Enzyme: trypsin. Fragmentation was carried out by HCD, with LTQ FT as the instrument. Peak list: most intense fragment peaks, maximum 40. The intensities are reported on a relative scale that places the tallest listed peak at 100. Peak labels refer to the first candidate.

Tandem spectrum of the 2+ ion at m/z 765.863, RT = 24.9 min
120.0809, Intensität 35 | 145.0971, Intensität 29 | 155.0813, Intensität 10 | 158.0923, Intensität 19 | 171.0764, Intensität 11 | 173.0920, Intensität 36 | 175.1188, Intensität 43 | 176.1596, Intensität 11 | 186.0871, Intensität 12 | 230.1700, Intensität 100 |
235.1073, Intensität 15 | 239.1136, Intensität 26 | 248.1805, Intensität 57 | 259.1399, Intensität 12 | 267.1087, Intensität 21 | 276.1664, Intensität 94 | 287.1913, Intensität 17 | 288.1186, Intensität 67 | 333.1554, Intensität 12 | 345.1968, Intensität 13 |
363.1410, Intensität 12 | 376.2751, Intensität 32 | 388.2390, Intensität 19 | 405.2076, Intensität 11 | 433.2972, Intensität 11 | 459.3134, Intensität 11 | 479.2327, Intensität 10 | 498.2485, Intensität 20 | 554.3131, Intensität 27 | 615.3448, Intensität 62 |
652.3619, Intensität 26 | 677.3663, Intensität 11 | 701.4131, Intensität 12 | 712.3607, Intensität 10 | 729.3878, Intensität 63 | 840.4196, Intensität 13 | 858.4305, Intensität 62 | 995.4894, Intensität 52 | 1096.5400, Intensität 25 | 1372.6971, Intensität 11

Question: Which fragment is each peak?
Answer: y1 +R (175.12); y2 +T (276.17); y3 +E (405.21); y5 +PL (615.34); y6 +N (729.39); y7 +E (858.43); y8 +H (995.49); y8²⁺ (498.25); y9 +T (1096.54); b2 +TA (173.09); b3 +D (288.12); y1-NH3 (158.09); y2-NH3 (259.14); y6-NH3 (712.36); y7-H2O (840.42); b2-H2O (155.08); a2 (145.10); int TH (239.11); int HE (267.11); immonium F (120.08)

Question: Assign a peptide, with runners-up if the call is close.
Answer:
- TADFTHENPLETR (prob. 99%)

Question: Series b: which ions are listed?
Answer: b2 and b3.

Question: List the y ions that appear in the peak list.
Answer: y1, y2, y3, y5, y6, y7, y8 and y9.

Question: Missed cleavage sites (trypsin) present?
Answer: No, none.